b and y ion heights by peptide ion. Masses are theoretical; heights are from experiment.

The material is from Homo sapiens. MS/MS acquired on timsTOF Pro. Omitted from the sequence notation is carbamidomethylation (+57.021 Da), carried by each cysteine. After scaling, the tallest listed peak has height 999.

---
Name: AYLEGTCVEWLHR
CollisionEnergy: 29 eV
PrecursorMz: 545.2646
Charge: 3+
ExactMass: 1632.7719
m_z: [348.192, 700.343, 795.334, 839.452, 611.341, 425.262, 1286.595, 312.178, 999.483, 1157.552, 740.384]
ab: [999, 635, 553, 520, 483, 456, 451, 447, 447, 382, 239]
annotation: ["b3", "y11++", "b7", "y6", "y4", "y3", "y10", "y2", "y7", "y9", "y5"]

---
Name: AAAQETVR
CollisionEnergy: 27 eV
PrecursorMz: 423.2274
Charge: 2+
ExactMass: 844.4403
m_z: [504.278, 703.373, 632.336, 774.410, 375.235]
ab: [999, 657, 323, 297, 233]
annotation: ["y4", "y6", "y5", "y7", "y3"]

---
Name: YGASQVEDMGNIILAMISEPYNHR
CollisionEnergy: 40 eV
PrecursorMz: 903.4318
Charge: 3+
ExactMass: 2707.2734
m_z: [1217.573, 312.178, 902.411, 686.337, 987.482, 589.284, 1052.004, 1101.538, 1267.588, 1015.496, 815.379, 221.092, 1265.547, 379.161, 606.288, 850.358, 1165.567, 1152.463, 292.129, 1330.657, 1378.631, 1038.420, 1146.536]
ab: [999, 780, 768, 739, 615, 514, 497, 485, 449, 426, 414, 408, 408, 402, 384, 378, 372, 367, 331, 142, 130, 112, 112]
annotation: ["y10", "y2", "y7", "y5", "y17++", "y4", "y18++", "y19++", "b23++", "y8", "y6", "b2", "b12", "b4", "b6", "b8", "y20++", "b11", "b3", "y11", "b13", "b10", "y9"]

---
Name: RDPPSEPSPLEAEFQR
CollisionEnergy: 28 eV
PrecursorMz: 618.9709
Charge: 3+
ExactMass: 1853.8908
m_z: [682.315, 989.505, 650.326, 482.230, 538.772, 587.299, 603.293, 553.273, 495.256, 369.188, 450.246, 892.452, 303.178, 579.289, 1173.590, 866.400, 779.368, 1076.537]
ab: [999, 684, 666, 643, 639, 630, 567, 513, 446, 378, 338, 270, 266, 257, 252, 248, 234, 140]
annotation: ["b6", "y8", "y5", "b9++", "y9++", "y10++", "b11++", "b5", "y8++", "b3", "y3", "y7", "y2", "y4", "y10", "b8", "y6", "y9"]

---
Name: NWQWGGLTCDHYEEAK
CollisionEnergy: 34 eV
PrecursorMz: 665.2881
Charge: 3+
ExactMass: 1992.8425
m_z: [576.735, 783.338, 526.211, 615.267, 1152.463, 690.298, 476.235, 1379.590]
ab: [999, 684, 677, 496, 409, 335, 302, 248]
annotation: ["y9++", "y13++", "y8++", "b4", "y9", "y12++", "y4", "y12"]

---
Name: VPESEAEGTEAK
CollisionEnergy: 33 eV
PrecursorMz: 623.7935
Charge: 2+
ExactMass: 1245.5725
m_z: [448.240, 505.262, 1050.459, 705.341, 921.416, 634.304, 799.347]
ab: [999, 964, 884, 827, 792, 655, 597]
annotation: ["y4", "y5", "y10", "y7", "y9", "y6", "b8"]